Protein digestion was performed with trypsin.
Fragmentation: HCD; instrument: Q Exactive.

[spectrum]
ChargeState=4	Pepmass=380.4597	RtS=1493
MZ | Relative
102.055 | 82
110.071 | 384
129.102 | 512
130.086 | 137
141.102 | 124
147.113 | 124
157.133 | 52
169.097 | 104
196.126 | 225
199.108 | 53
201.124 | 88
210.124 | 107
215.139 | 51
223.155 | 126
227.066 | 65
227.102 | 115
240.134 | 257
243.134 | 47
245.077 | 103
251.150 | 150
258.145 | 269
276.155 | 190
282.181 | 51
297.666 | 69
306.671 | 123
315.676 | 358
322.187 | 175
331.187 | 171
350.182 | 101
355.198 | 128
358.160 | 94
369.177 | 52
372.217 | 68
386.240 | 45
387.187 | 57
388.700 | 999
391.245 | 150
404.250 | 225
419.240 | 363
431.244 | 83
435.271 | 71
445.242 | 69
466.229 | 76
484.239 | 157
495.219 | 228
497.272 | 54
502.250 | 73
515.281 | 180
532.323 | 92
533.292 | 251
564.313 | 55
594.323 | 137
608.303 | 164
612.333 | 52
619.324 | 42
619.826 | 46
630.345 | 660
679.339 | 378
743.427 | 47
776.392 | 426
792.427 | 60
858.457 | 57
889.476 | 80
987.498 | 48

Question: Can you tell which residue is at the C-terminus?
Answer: Residue: lysine (K).

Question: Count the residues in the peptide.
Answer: It contains 13 residues.

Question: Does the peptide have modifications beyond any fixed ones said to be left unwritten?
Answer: The answer is no.

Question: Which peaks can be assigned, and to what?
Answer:
y1	147.113
y2	276.155
y3	404.250
y4	533.292
y5	630.345
y5 2+	315.676
y6	743.427
y6 2+	372.217
y7	858.457
y8	987.498
y10 2+	619.324
b2	169.097
b3	282.181
b4	419.240
b4 2+	210.124
b5	532.323
b6 2+	331.187
b7	776.392
b7 2+	388.700
b8	889.476
b8 2+	445.242
y1-H2O	129.102
y1-NH3	130.086
y2-H2O	258.145
y3-H2O	386.240
y4-H2O	515.281
y5-H2O	612.333
y5-H2O 2+	306.671
a2	141.102
a4	391.245
internal PE-CO	199.108
internal IE-CO	215.139
internal LH-CO	223.155
internal ED-H2O	227.066
internal PE	227.102
internal IE	243.134
internal ED	245.077
internal LH	251.150
internal ALH	322.187
internal PEK	355.198
internal IED	358.160
internal EKE-H2O	369.177
internal EKE	387.187
internal ALHI	435.271
internal PEKE	484.239
internal HIED	495.219
Imm-E	102.055
Imm-H	110.071
y10 2+ isotope	619.826

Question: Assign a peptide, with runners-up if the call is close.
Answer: PALHIEDLPEKEK (99%)

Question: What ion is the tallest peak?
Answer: Assignment for m/z 388.700: b7 2+, i.e. the first 7 residues (PALHIED), charge 2+.

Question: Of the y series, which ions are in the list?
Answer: y1, y2, y3, y4, y5, y6, y7, y8 and y10.